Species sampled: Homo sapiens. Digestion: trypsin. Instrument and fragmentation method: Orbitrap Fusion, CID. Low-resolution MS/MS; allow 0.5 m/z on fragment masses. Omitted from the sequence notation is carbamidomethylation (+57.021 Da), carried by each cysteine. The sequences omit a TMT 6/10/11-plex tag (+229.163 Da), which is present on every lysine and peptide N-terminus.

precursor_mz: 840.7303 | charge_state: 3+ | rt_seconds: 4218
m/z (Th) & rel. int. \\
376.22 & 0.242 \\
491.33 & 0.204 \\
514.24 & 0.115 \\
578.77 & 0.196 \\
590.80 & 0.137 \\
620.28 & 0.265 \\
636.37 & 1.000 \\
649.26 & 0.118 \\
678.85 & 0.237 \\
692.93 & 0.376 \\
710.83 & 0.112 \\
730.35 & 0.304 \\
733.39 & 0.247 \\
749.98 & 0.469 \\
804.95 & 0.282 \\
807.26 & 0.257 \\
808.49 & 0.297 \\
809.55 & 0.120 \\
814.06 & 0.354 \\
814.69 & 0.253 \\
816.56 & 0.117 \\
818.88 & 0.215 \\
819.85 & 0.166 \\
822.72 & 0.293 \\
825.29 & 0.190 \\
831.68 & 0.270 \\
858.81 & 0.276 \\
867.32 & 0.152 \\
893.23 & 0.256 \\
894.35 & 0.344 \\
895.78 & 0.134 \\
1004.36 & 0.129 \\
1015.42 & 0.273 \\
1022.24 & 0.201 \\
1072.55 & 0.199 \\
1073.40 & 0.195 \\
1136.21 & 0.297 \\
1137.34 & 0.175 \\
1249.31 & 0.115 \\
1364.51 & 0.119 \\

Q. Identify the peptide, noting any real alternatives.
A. ASGLGDHCEDINECLEDK (prob. 99%)

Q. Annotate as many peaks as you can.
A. 376.22 y1; 491.33 y2; 620.28 y3; 733.39 y4; 1364.51 y9; 895.78 y12²⁺; 730.35 b6; 867.32 b7; 514.24 b8²⁺; 578.77 b9²⁺; 636.37 b10²⁺; 692.93 b11²⁺; 749.98 b12²⁺; 814.06 b13²⁺; 894.35 b14²⁺; 1015.42 b16²⁺; 1004.36 y6-H2O

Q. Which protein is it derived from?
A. Latent-transforming growth factor beta-binding protein 1 (LTBP1, Q14766), residues 1152 to 1169.